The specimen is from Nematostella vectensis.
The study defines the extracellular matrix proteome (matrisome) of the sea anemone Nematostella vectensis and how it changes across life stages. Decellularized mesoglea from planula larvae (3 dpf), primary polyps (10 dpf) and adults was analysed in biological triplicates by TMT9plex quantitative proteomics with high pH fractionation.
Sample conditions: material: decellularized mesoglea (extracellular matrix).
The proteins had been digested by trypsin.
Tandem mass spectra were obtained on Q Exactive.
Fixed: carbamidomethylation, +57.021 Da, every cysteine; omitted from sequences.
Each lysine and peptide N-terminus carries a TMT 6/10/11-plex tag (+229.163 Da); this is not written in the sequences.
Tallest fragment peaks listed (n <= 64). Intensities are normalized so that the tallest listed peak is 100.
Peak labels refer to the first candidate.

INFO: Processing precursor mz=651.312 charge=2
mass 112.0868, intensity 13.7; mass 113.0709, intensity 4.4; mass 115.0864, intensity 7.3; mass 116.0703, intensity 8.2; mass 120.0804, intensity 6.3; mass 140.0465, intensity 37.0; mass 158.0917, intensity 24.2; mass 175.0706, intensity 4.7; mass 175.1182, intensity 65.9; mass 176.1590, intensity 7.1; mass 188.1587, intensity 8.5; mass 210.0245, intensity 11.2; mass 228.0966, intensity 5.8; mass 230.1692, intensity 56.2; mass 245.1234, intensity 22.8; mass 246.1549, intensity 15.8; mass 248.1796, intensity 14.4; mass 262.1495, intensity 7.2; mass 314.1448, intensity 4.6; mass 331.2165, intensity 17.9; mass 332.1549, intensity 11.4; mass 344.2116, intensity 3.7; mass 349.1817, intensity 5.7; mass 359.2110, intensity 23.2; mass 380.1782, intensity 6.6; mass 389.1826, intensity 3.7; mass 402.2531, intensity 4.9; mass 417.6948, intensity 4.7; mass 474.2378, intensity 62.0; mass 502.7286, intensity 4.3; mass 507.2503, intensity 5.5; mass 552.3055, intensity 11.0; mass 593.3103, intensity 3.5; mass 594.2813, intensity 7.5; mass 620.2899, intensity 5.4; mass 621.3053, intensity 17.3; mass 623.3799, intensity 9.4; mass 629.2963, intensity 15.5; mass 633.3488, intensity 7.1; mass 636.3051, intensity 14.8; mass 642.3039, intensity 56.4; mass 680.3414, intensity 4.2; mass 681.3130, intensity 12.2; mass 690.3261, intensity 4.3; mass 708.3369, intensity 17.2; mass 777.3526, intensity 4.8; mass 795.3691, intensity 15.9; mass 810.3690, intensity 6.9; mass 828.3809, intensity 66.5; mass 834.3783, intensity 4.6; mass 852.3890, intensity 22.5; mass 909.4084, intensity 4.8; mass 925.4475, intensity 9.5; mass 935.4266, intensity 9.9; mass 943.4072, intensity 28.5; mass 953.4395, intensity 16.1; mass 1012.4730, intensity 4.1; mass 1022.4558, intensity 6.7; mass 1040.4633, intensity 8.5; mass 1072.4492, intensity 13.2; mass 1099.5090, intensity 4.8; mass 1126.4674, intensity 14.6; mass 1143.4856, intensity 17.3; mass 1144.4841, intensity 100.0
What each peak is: Imm-R-NH3 112.0868 | Imm-F 120.0804 | y1-NH3 158.0917 | internal-SS 175.0706 | y1 175.1182 | tag ion 230.1692 | y2-NH3 245.1234 | y2 262.1495 | a1 331.2165 | y3-NH3 332.1549 | y3 349.1817 | b1 359.2110 | b2 474.2378 | y5 507.2503 | a3 593.3103 | y6 594.2813 | b3 621.3053 | precursor-H2O++ 642.3039 | a4 680.3414 | y7 681.3130 | b4-H2O 690.3261 | b4 708.3369 | b5-H2O 777.3526 | b5 795.3691 | y8-H2O 810.3690 | y8 828.3809 | b6-H2O 834.3783 | b6 852.3890 | a7 925.4475 | b7-H2O 935.4266 | y9 943.4072 | b7 953.4395 | a8 1012.4730 | b8-H2O 1022.4558 | b8 1040.4633
Rank 1: EDFSSGTSSR
Posterior probability: 99%
Elemental formula: C50[13C]4H85N14[15N]O22 | Intensity explained: 64% | Cleavages seen: 9 of 9 | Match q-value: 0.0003 | Protein's organism: Nematostella vectensis | Precursor neutral mass: 1300.609 Da | Order not fixed by the main ion series: none